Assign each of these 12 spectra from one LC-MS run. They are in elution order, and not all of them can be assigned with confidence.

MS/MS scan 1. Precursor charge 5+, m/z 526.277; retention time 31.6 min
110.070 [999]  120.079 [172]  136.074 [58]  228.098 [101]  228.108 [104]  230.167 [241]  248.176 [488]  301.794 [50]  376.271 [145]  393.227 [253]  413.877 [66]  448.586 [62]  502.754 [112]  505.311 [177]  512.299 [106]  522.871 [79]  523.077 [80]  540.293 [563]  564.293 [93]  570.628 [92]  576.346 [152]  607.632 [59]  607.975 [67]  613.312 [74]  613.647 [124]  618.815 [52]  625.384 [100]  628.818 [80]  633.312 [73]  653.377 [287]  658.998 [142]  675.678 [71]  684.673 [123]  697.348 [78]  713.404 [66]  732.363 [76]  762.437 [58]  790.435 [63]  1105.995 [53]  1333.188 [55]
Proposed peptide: no reliable match

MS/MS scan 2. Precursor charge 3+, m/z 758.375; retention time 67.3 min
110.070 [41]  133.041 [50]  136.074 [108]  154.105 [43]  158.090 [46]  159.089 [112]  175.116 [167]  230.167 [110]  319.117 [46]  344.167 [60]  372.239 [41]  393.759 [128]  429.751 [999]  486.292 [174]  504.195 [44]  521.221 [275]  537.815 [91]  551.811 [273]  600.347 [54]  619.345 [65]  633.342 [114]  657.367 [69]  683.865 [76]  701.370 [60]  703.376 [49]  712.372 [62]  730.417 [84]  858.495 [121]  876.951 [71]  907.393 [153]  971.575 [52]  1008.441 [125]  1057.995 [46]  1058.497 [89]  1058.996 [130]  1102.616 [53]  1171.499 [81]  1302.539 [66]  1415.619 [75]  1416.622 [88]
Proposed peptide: no confident match

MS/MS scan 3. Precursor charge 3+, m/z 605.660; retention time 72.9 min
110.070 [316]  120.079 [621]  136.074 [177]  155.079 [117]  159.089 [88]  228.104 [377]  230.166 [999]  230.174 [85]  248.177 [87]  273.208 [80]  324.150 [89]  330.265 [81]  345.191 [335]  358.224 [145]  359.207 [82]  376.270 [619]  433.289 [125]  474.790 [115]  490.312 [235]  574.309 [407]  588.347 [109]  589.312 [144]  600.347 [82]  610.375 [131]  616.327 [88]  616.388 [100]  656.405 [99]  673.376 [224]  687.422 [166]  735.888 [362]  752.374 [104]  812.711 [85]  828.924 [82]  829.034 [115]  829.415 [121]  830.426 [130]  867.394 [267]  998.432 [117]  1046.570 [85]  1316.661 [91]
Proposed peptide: [TMT6plex]-DPFYDMLATRK[TMT6plex] (confidence 90%)
Chemical formula: C77[13C]8H133N17[15N]2O22S
From protein: Cytohesin-3 (Cyth3, O08967)
Peak assignments:
ion	m/z
immonium F	120.079
immonium Y	136.074
whole tag	230.166
b1	345.191
y1	376.270
y6 2+	474.790
b3	589.312
y3-NH3	616.388
y4-NH3	687.422
y10 2+	735.888
b4	752.374
b5	867.394
b6	998.432
y7-NH3	1046.570

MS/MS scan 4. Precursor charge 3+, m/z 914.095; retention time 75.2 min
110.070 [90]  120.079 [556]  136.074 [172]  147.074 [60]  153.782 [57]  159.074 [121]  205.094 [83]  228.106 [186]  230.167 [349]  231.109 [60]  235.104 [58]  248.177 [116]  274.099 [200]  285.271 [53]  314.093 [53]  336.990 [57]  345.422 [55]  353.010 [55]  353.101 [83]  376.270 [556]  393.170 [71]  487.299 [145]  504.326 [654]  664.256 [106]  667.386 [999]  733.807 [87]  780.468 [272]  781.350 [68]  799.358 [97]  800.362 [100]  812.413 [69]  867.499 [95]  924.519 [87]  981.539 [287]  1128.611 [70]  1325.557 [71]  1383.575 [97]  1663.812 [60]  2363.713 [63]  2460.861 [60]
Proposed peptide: unassigned

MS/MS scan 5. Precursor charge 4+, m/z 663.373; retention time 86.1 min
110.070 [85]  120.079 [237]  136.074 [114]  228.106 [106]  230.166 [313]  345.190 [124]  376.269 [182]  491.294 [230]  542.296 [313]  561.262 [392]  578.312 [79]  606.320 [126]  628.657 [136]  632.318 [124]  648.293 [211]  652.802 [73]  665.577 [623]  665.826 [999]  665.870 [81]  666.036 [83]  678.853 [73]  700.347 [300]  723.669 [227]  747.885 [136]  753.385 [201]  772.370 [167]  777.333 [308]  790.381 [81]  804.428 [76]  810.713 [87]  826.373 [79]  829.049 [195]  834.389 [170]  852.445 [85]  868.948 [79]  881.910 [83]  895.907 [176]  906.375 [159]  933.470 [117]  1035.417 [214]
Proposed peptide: [TMT6plex]-DNFNNSLRVDTTK[TMT6plex]LTPK[TMT6plex] (confidence 25%) or anything else (confidence 75%)
Peak assignments:
ion	m/z
immonium F	120.079
whole tag	230.166
b1	345.190
y1	376.269
a3	578.312
b3	606.320
b11 2+	753.385
b5	834.389

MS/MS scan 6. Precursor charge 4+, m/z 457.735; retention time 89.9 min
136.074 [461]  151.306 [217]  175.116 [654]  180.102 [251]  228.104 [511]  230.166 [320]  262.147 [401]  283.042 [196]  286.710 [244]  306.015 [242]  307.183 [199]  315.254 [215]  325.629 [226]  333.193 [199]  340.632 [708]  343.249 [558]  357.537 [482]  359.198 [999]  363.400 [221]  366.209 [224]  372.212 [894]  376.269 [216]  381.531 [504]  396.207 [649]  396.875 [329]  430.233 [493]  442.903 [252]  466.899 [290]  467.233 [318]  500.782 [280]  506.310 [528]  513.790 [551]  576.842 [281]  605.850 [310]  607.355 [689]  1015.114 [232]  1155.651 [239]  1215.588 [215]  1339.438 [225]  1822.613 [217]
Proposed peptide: none found

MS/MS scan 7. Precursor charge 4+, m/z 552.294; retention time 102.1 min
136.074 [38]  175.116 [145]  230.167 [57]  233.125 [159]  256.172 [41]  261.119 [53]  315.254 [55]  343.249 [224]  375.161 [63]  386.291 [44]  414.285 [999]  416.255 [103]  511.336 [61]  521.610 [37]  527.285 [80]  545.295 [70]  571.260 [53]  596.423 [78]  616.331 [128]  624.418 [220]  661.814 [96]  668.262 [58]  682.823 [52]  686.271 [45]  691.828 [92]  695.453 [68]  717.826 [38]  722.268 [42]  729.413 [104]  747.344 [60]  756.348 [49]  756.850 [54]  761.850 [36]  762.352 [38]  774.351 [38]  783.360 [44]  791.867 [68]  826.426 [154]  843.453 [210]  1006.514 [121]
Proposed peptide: not identified

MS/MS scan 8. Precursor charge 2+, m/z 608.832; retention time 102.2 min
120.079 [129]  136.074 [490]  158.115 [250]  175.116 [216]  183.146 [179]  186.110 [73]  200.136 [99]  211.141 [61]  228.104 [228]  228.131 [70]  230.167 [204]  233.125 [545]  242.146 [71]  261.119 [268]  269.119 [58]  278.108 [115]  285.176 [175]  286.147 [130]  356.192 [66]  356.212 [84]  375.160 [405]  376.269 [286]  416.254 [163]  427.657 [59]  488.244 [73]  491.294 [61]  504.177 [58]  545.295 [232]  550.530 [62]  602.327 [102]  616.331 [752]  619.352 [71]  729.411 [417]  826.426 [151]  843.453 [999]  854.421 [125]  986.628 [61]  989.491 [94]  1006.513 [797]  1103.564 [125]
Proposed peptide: none found

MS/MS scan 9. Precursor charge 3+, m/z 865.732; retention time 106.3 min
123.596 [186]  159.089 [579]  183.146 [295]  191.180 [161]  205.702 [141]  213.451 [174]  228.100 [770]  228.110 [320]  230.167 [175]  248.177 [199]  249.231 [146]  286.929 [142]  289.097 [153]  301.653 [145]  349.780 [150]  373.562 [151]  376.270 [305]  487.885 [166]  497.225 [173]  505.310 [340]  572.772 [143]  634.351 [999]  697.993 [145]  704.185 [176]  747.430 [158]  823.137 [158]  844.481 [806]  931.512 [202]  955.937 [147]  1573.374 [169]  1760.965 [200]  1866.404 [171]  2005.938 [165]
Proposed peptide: no peptide assigned

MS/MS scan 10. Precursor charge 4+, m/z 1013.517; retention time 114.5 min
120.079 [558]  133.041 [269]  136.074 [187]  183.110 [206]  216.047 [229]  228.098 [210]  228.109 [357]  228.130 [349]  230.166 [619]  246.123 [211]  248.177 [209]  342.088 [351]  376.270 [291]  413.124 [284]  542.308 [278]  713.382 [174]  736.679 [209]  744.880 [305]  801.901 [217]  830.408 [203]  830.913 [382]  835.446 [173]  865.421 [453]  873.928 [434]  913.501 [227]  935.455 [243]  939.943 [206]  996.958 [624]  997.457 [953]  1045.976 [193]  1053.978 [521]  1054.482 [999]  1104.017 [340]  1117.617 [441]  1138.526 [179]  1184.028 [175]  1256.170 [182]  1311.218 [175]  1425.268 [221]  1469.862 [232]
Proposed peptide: unknown

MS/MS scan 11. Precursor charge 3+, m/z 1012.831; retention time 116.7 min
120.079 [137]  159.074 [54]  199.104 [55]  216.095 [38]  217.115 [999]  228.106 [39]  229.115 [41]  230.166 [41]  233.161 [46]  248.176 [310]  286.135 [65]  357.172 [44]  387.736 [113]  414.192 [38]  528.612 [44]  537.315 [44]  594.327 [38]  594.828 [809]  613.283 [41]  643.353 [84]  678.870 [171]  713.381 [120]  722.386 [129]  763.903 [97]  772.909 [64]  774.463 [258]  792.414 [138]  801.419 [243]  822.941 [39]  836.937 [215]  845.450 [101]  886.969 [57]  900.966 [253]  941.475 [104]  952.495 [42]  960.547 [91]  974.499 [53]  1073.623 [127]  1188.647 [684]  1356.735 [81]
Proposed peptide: no confident match

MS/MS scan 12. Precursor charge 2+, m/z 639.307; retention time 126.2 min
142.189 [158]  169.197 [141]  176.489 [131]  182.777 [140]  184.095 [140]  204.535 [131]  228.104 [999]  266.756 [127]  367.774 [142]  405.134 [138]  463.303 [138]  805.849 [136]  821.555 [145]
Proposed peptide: [Acetyl]-MAPNTEESK[TMT6plex] (confidence 60%) or anything else (confidence 40%)
Peak assignments:
ion	m/z
y2	463.303

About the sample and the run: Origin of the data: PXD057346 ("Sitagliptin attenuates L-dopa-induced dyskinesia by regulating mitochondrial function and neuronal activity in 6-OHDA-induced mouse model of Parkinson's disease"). organism=Mus musculus. Digest: trypsin. Which instrument and fragmentation? Orbitrap Exploris 240 and HCD.